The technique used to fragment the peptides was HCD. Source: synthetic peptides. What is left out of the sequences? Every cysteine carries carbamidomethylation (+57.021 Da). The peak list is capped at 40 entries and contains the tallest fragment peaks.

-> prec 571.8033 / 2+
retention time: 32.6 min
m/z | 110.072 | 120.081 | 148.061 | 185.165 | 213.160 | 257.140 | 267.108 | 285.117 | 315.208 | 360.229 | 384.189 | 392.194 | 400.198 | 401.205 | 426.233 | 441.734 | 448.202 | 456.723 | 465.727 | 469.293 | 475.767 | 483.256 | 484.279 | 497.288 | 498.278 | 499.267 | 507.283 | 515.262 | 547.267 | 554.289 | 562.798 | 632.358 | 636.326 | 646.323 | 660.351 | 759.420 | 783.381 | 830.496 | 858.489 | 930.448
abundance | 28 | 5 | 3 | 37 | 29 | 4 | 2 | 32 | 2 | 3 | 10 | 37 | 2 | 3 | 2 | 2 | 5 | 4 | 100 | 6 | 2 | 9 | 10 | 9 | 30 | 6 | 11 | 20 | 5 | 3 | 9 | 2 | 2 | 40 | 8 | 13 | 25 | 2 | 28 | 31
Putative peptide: LVFHYVVHE
Probability correct: 0.99
Other candidates: none
Modifications: none
Calculated mass: 1141.5920 Da
Error: +0.0 ppm
Intensity explained: 93%
Observed mass: 1141.592 Da
Residues whose order the peaks leave open: none
Interpreted peaks: y7++ 465.73, y5 646.32, a2 185.17, y6++ 392.19, y2 285.12, y7 930.45, b8++ 498.28, b2 213.16, imm(H) 110.07, b7 858.49, y6 783.38, y8++ 515.26, b6 759.42, y3 384.19, precursor-H2O++ 562.80, y4 483.26, b4 497.29, b5 660.35, internal HYVV 499.27, a4 469.29, imm(F) 120.08, internal VFHY 547.27, internal FHY 448.20, y7-H2O++ 456.72, b3 360.23, y1 148.06, y2-H2O 267.11, a5 632.36, a7 830.50, internal HYV 400.20